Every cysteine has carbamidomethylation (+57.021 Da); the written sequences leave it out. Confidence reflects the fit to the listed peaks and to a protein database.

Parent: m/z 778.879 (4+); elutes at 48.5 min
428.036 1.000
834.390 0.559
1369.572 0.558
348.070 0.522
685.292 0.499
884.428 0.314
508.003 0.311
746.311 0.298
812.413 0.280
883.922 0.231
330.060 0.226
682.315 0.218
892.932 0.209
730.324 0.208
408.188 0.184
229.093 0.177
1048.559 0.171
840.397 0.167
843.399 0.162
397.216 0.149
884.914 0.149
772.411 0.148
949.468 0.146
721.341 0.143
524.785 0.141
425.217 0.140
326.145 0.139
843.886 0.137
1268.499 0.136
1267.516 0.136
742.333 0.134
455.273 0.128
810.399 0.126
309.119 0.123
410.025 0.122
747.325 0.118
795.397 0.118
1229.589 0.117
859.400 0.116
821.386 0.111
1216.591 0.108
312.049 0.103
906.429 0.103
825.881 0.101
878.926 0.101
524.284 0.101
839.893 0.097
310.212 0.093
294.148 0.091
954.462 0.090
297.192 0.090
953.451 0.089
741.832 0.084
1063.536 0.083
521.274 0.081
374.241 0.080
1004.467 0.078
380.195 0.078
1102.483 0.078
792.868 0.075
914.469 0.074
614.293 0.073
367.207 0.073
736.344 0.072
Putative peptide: RANLPGYLGNCHSSGTVILDQLGEEHM[Oxidation]K (prob. 90%)
Chemical formula: C131H210N40O44S2; Calculated monoisotopic mass: 3111.4866 Da; Matched intensity: 28%; Bonds covered: 12 of 27; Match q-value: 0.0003; Order not fixed by the main ion series: R1-L4, P5-Y7, L8-C11, H12-G15, G23-H26, M27-K28
Peak labels:
428.036 1.000 <?>
834.390 0.559 <b16-H2O++>
1369.572 0.558 <?>
348.070 0.522 <?>
685.292 0.499 <?>
884.428 0.314 <b17-NH3++>
508.003 0.311 <?>
746.311 0.298 <y6+>
812.413 0.280 <?>
883.922 0.231 <b17-H2O++>
330.060 0.226 <?>
682.315 0.218 <y6-CH4SO+>
892.932 0.209 <b17++>
730.324 0.208 <?>
408.188 0.184 <?>
229.093 0.177 <?>
1048.559 0.171 <?>
840.397 0.167 <?>
843.399 0.162 <b16++>
397.216 0.149 <?>
884.914 0.149 <?>
772.411 0.148 <b7+>
949.468 0.146 <b18++>
721.341 0.143 <?>
524.785 0.141 <?>
425.217 0.140 <?>
326.145 0.139 <?>
843.886 0.137 <?>
1268.499 0.136 <?>
1267.516 0.136 <?>
742.333 0.134 <?>
455.273 0.128 <b4+>
810.399 0.126 <?>
309.119 0.123 <?>
410.025 0.122 <?>
747.325 0.118 <?>
795.397 0.118 <y7-CH4SO+>
1229.589 0.117 <?>
859.400 0.116 <y7+>
821.386 0.111 <?>
1216.591 0.108 <b11+>
312.049 0.103 <?>
906.429 0.103 <?>
825.881 0.101 <?>
878.926 0.101 <?>
524.284 0.101 <?>
839.893 0.097 <?>
310.212 0.093 <?>
294.148 0.091 <y2+>
954.462 0.090 <?>
297.192 0.090 <?>
953.451 0.089 <?>
741.832 0.084 <?>
1063.536 0.083 <b20++>
521.274 0.081 <?>
374.241 0.080 <?>
1004.467 0.078 <?>
380.195 0.078 <?>
1102.483 0.078 <y9+>
792.868 0.075 <b15++>
914.469 0.074 <?>
614.293 0.073 <?>
367.207 0.073 <y3-CH4SO+>
736.344 0.072 <?>

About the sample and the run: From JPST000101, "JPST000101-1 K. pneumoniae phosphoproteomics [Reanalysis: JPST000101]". Source organism: Klebsiella pneumoniae. Bacterial proteins digested, phosphopeptides enriched, analysed by LC-MS/MS on a TripleTOF 5600. Sample details: extract: phosphopeptide enrichment. Digestion was done with trypsin. Spectra were acquired on TripleTOF 5600.